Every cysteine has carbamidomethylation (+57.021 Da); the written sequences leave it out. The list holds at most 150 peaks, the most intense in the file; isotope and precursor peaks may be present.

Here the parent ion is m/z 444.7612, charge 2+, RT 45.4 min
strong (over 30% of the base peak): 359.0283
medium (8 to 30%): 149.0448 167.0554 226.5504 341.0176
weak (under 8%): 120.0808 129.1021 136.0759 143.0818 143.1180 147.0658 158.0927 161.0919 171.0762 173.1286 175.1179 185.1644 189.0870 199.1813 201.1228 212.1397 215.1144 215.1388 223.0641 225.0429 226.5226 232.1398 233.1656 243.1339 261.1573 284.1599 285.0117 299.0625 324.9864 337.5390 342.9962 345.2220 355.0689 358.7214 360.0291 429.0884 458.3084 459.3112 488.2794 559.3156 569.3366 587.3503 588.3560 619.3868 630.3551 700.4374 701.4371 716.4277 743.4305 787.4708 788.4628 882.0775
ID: TLSELVAR [high] / TISILEGR [very low]
PTMs: none | Chemical formula: C38H69N11O13 | Mass error: +0.2 ppm | Backbone bonds with an ion: 6 of 7 | From protein: separase (FOMPIDRAFT_1126422, S8E105) | Residues the ladder does not order: V6-A7
Ions assigned, taking the likeliest candidate:
y1-NH3	158.0927
y1	175.1179
b2	215.1388
b3-H2O	284.1599
y3	345.2220
y4	458.3084
y4 M+1	459.3112
y5-H2O	569.3366
y5	587.3503
y5 M+1	588.3560
y7	787.4708

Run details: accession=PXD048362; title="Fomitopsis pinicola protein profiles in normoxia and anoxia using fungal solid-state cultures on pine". The sample is from Fomitopsis pinicola. Digestion of the proteins employed trypsin. Instrument used: Orbitrap Exploris 480.